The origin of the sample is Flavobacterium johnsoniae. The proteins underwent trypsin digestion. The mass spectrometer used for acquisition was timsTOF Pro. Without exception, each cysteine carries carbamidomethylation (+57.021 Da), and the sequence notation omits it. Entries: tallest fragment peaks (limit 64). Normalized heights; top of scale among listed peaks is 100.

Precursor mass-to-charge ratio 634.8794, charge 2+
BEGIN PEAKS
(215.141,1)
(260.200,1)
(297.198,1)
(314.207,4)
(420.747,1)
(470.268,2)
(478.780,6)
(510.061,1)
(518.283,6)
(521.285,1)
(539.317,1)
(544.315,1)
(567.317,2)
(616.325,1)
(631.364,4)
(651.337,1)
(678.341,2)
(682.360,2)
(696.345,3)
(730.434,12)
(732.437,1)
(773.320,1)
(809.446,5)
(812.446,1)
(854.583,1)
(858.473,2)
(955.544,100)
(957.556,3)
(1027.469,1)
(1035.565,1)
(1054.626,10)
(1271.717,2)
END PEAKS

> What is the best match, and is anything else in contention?
1. TLVPQVIEELK, probability 99%

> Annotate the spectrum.
260.200 -> y2+, 518.283 -> y4+, 631.364 -> y5+, 730.434 -> y6+, 955.544 -> y8+, 1054.626 -> y9+, 215.141 -> b2+, 314.207 -> b3+, 539.317 -> b5+, 420.747 -> y7-H2O++, 567.317 -> PQVIE internal

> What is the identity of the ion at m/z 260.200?
The ion y2+ gives the peak at m/z 260.200; it corresponds to the last 2 residues (LK), charge 1+.